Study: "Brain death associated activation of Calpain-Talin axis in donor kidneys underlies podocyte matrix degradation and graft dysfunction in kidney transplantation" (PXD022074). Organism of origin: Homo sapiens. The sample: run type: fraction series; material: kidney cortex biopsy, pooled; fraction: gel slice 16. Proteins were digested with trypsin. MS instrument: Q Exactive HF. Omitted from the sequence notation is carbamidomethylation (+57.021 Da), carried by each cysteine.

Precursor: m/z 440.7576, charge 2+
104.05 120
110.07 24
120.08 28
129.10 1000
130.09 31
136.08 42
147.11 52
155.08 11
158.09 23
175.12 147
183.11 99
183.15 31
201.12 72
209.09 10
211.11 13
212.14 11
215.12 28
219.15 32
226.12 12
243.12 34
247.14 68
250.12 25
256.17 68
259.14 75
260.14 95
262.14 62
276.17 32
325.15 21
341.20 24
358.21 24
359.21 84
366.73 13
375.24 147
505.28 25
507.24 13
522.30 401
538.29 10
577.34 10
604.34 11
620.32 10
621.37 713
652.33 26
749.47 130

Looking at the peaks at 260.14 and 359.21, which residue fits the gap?
The residue mass of valine (V) is 99.07, which matches the gap of 99.07.

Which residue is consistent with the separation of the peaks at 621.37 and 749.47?
The interval measures 128.10 and matches lysine (K), residue mass 128.09.

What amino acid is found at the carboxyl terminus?
It is arginine (R).

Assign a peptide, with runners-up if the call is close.
1. MKVFVTR 0.99

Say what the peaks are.
104.05	immonium M
120.08	immonium F
158.09	y(1)-NH3
175.12	y(1)
183.11	VT-H2O internal
201.12	VT internal
219.15	VF-CO internal
243.12	b(2)-NH3
247.14	VF internal
259.14	y(2)-NH3
260.14	b(2)
276.17	y(2)
341.20	b(3)-H2O
358.21	y(3)-NH3
359.21	b(3)
366.73	y(6)-NH3++
375.24	y(3)
505.28	y(4)-NH3
522.30	y(4)
604.34	y(5)-NH3
621.37	y(5)
749.47	y(6)

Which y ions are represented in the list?
y1, y2, y3, y4, y5 and y6.

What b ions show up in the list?
b2 and b3.